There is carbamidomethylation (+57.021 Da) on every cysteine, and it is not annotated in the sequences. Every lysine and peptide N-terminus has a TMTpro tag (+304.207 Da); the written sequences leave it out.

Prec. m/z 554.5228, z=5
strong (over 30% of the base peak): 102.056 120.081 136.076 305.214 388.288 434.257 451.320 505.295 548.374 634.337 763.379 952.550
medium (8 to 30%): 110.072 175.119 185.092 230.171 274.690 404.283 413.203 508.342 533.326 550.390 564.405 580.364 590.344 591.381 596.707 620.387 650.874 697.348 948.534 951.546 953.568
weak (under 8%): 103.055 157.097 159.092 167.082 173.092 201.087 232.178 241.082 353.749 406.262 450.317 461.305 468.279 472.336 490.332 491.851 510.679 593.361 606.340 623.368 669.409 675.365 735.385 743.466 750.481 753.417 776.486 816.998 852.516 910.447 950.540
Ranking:
- EAEEFAEEDKKVK 0.99
Mods: only the fixed ones
Molecular formula: C99[13C]28H206N20[15N]8O38
Theoretical neutral mass: 2767.5750 Da
Mass error: +0.9 ppm
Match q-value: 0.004
Neutral mass: 2767.578 Da
Order taken from the database: none
Fragment ions: 102.06 (imm E), 120.08 (imm F), 305.21 (tag ion), 406.26 (a1+), 434.26 (b1+), 451.32 (y1+), 472.34 (y4+++), 491.85 (y3++), 505.30 (b2+), 510.68 (y5+++), 550.39 (y2+), 596.71 (y7+++), 606.34 (a3+), 620.39 (y8+++), 634.34 (b3+), 669.41 (y9+++), 735.39 (a4+), 763.38 (b4+), 910.45 (b5+)

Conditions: Derived from Arabidopsis thaliana. Peptides were produced with trypsin as the protease. The spectra come from Q Exactive HF, and fragmentation was by HCD.